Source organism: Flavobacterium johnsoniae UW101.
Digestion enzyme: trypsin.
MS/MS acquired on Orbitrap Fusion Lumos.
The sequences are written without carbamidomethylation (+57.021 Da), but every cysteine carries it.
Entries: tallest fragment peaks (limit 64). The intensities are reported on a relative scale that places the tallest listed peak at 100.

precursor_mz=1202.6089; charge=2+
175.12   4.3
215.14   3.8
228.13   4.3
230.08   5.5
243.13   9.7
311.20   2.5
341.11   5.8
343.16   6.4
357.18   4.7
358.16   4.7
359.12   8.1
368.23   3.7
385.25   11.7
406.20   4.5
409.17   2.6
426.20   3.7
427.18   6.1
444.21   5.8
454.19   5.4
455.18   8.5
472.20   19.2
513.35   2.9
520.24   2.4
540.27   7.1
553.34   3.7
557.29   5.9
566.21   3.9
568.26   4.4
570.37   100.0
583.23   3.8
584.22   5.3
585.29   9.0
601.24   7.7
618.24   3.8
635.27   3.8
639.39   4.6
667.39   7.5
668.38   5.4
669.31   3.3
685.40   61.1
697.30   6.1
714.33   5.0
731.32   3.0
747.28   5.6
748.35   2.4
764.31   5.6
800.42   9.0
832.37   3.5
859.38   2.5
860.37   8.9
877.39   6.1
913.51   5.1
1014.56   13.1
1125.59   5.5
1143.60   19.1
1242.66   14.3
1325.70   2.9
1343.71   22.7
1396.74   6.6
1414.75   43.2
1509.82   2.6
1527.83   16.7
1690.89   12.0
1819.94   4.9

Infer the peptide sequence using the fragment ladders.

The precursor's neutral mass is 2403.203 Da, given m/z 1202.6089 and charge 2+.

The y-ion series, read from the C-terminus, with a start of 19.018 (water plus a proton):
y1 175.12: +156.10 = R
y3 385.25: +210.13 = possibly L/I + P
y4 513.35: +128.10 = K
y5 570.37: +57.02 = G
y6 685.40: +115.03 = tentatively D
y7 800.42: +115.02 = D
y8 913.51: +113.09 = L/I
y9 1014.56: +101.05 = T
y10 1143.60: +129.04 = E
y11 1242.66: +99.06 = V
y12 1343.71: +101.05 = T
y13 1414.75: +71.04 = A
y14 1527.83: +113.08 = L/I
y15 1690.89: +163.06 = Y
y16 1819.94: +129.05 = E
Last y ion to MH+: 584.27 = a gap that this step does not resolve

From a start of one proton (1.007), the b ions read from the N-terminal end:
b2 243.13: +242.12 = possibly E + L/I, or K + N
b3 358.16: +115.03 = D
b4 472.20: +114.04 = N
b5 585.29: +113.09 = L/I
b6 714.33: +129.04 = E
b7 877.39: +163.06 = Y

These steps get as far as [242.12 Da]DNLEYLATVETLD[115.03 Da]GK[210.13 Da]R, leaving the gaps open. Each L may be isoleucine.

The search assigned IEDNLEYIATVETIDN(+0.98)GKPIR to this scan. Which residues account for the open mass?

- IE: calculated 242.127, observed 242.12
- N(+0.98): calculated 115.027, observed 115.03
- PI: calculated 210.137, observed 210.13
Total: 2403.217 Da calculated, 2403.203 Da from the precursor.

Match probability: 0.99
Fragment annotation: 570.37 y5, 685.40 y6, 1414.75 y13, 1343.71 y12, 472.20 b4, 1143.60 y10, 1527.83 y14, 1242.66 y11, 1014.56 y9, 1690.89 y15, 385.25 y3, 243.13 b2, 800.42 y7, 585.29 b5, 860.37 b7-NH3, 455.18 b4-NH3, 359.12 internal EDN, 1396.74 y13-H2O, 343.16 internal DNL, 697.30 b6-NH3, 877.39 b7, 557.29 a5, 444.21 a4, 341.11 internal EDN-H2O, 1125.59 y10-H2O, 230.08 internal DN, 454.19 b4-H2O, 668.38 y6-NH3, 913.51 y8, 714.33 b6, 1819.94 y16, 357.18 internal NLE, 358.16 b3, 406.20 internal LEY, 568.26 b5-NH3, 175.12 y1, 228.13 internal NL, 215.14 a2, 368.23 y3-NH3, 553.34 y5-NH3, 513.35 y4, 1325.70 y12-H2O, 1509.82 y14-H2O, 859.38 b7-H2O, 520.24 internal NLEY